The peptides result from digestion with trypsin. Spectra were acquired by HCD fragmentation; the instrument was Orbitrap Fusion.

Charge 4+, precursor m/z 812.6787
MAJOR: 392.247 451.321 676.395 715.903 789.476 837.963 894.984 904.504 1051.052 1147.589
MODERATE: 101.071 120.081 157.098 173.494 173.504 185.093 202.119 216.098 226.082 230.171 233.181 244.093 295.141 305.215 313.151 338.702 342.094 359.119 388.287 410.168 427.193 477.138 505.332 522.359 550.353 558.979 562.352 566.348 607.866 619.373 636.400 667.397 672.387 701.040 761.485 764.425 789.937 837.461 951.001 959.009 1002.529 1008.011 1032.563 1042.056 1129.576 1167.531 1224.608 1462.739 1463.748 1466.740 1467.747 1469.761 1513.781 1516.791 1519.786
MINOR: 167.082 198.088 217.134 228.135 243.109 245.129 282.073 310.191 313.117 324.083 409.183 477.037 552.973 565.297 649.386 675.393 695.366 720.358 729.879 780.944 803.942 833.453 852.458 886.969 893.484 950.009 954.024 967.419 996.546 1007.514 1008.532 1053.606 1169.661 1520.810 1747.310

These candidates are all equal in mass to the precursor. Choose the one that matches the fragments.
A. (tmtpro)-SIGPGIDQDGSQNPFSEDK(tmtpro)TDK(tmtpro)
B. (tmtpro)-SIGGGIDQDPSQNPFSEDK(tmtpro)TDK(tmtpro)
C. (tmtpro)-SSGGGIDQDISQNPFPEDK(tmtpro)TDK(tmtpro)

B, sequence (tmtpro)-SIGGGIDQDPSQNPFSEDK(tmtpro)TDK(tmtpro). How many b and y ions does each candidate match? 15 for A, 23 for B and 7 for C.

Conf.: confident
Peak annotations:
* 101.071 = imm. Q
* 120.081 = imm. F
* 157.098 = internal-PS-CO
* 167.082 = internal-PS-H2O
* 185.093 = internal-PS
* 198.088 = internal-SQ-H2O
* 216.098 = internal-SQ
* 217.134 = internal-PF-CO
* 228.135 = internal-IGG
* 243.109 = internal-QN
* 244.093 = internal-DQ
* 245.129 = internal-PF
* 295.141 = internal-PSQ-H2O
* 305.215 = intact tag
* 313.151 = internal-PSQ
* 359.119 = internal-DQD
* 392.247 = b1
* 427.193 = internal-PSQN
* 451.321 = y1
* 505.332 = b2
* 550.353 = y4^2
* 558.979 = y9^3
* 562.352 = b3
* 566.348 = y2
* 607.866 = y5^2
* 619.373 = b4
* 649.386 = y3-H2O
* 667.397 = y3
* 672.387 = y6^2
* 676.395 = b5
* 701.040 = y13^3
* 715.903 = y7^2
* 761.485 = a6
* 789.476 = b6
* 837.963 = y9^2
* 894.984 = y10^2
* 904.504 = b7
* 950.009 = y11-H2O^2
* 959.009 = y11^2
* 1002.529 = y12^2
* 1008.532 = internal-PFSEDK(tmtpro)
* 1032.563 = b8
* 1042.056 = y13-H2O^2
* 1051.052 = y13^2
* 1129.576 = b9-H2O
* 1147.589 = b9